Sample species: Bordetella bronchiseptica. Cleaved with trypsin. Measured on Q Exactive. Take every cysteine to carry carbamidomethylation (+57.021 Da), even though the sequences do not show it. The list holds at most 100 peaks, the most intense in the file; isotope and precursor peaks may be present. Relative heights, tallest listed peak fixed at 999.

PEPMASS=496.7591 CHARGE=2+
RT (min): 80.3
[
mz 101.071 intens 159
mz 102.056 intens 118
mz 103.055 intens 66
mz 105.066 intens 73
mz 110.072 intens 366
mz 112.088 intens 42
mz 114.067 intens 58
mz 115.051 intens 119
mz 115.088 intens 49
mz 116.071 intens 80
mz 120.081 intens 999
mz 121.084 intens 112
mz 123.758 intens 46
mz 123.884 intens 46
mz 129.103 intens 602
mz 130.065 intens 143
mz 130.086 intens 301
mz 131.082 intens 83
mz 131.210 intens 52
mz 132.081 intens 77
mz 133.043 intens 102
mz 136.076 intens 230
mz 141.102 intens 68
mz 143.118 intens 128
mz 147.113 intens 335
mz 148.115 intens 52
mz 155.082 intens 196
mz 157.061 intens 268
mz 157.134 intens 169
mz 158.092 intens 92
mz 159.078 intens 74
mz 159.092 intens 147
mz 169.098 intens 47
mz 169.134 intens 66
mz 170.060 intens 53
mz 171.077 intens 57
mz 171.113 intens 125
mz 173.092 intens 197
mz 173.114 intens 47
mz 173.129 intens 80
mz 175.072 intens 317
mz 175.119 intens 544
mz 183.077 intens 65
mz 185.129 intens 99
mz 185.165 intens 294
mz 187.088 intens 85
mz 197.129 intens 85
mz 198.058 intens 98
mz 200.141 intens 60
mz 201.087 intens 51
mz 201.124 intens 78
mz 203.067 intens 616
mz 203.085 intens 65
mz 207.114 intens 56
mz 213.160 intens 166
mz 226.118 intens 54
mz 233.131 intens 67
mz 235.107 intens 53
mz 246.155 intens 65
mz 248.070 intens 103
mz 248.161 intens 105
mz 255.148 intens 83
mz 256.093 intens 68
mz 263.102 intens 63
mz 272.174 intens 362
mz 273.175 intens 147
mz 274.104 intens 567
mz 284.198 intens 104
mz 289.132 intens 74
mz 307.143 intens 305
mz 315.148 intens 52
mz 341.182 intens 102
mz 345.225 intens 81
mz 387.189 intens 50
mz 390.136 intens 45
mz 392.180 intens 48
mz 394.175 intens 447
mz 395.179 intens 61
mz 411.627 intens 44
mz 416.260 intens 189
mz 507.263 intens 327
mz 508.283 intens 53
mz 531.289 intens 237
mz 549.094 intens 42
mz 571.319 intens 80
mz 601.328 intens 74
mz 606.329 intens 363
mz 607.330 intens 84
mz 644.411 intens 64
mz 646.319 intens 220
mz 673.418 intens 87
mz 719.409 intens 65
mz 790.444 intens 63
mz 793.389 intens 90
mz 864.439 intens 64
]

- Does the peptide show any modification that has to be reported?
  Nope.

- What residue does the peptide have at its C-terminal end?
  Lysine (K)

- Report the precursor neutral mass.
  The neutral mass is 991.504 Da, from (m/z − 1.00728) × 2.

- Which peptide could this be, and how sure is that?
  SDAIVLSCK
Posterior probability: 99%
Next best: n/a

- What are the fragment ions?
  203.067 b2, 129.103 y1-18, 274.104 b3, 394.175 y3, 606.329 y5, 147.113 y1, 507.263 y4, 175.072 a2, 307.143 y2, 130.086 y1-17, 284.198 internal AIV, 133.043 imm(C(cam)), 607.330 y5 isotope, 289.132 y2-18, 256.093 b3-18, 719.409 y6, 790.444 y7, 395.179 y3 isotope, 148.115 y1 isotope, 387.189 b4

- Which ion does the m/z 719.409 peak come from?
  mz=719.409; ion=y6; description=the last 6 residues (IVLSCK), charge 1+

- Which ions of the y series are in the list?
  y1, y2, y3, y4, y5, y6 and y7.

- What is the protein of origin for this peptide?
  4-hydroxy-3-methylbut-2-en-1-yl diphosphate synthase (flavodoxin) (ispG, Q7WHN0), residues 219 to 227.